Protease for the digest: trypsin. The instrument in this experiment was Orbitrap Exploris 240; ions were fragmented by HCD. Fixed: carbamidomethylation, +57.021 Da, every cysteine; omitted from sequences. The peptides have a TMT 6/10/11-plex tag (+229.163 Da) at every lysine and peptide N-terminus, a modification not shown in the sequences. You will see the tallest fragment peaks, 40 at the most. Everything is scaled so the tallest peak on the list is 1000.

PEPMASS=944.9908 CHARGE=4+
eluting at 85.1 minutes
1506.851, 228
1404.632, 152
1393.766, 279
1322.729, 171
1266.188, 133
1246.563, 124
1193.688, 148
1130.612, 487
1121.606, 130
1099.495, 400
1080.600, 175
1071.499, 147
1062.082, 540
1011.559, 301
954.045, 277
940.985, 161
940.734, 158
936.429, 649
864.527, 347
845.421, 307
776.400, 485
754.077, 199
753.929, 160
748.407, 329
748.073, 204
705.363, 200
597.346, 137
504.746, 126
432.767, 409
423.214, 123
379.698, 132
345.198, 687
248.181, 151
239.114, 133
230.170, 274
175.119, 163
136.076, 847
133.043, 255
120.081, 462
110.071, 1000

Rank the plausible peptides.
N(deam)GTTTACYFGTIHTDSSLILAEITDKFGQR
Confidence: secure, 98%

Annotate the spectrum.
110.07: imm(H); 120.08: imm(F); 133.04: imm(C(cam)); 136.08: imm(Y); 175.12: y1; 230.17: cleaved tag; 239.11: internal HT; 345.20: b1; 432.77: y5²⁺; 597.35: y8²⁺; 705.36: b5; 748.41: a6; 753.93: y11²⁺; 754.08: y18³⁺; 776.40: b6; 864.53: y5; 936.43: b7; 940.73: precursor-NH3⁴⁺; 940.99: precursor-NH3⁴⁺+i; 954.05: y15²⁺; 1011.56: y16²⁺; 1062.08: y17²⁺; 1071.50: a8; 1080.60: y7; 1099.50: b8; 1121.61: y18-H2O²⁺; 1130.61: y18²⁺; 1193.69: y8; 1246.56: b9; 1266.19: y21²⁺; 1322.73: y9; 1393.77: y10; 1404.63: b11; 1506.85: y11

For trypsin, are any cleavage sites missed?
n = 1; after K26.

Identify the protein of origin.
Guanine deaminase (Gda, Q9R111), residues 134 to 163 (shared; other genes: 1).